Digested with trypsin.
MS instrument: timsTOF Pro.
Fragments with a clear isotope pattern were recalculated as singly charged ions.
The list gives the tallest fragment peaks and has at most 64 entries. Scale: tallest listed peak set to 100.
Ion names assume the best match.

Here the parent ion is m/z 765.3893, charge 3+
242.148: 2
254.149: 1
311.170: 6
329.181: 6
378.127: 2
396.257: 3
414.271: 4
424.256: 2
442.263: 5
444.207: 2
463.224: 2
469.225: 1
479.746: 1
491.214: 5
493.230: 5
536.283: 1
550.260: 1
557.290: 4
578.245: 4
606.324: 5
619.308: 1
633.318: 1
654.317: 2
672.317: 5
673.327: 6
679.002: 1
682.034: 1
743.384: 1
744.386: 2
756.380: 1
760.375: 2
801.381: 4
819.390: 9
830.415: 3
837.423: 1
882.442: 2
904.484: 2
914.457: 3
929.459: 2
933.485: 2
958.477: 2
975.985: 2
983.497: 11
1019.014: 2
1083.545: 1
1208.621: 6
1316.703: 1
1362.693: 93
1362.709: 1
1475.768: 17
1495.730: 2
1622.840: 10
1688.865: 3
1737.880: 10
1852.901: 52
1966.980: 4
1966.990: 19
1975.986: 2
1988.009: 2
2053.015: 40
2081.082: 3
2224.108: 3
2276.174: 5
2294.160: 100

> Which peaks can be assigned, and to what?
y5 = 493.230 | y6 = 606.324 | y7 = 743.384 | y8 = 830.415 | y9 = 958.477 | y9²⁺ = 479.746 | y10²⁺ = 536.283 | y11 = 1208.621 | y12²⁺ = 633.318 | y13 = 1362.693 | y14 = 1475.768 | y15 = 1622.840 | y16 = 1737.880 | y17 = 1852.901 | y18²⁺ = 983.497 | y19 = 2053.015 | y20²⁺ = 1083.545 | b3 = 242.148 | b4 = 329.181 | b5 = 442.263 | b6 = 557.290 | b7 = 672.317 | b8 = 819.390 | b16 = 1688.865 | y13-NH3²⁺ = 673.327 | b4-H2O = 311.170 | b5-H2O = 424.256 | b7-H2O = 654.317 | b8-H2O = 801.381 | b9-H2O = 914.457 | a5 = 414.271 | precursor = 2294.160 | LDDF internal = 491.214

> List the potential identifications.
AGLSLDDFIPGHLQSHIGSSSR, probability 0.99

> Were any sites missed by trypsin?
None.

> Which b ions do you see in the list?
b3, b4, b5, b6, b7, b8 and b16.

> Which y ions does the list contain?
y5, y6, y7, y8, y9, y10, y11, y12, y13, y14, y15, y16, y17, y18, y19 and y20.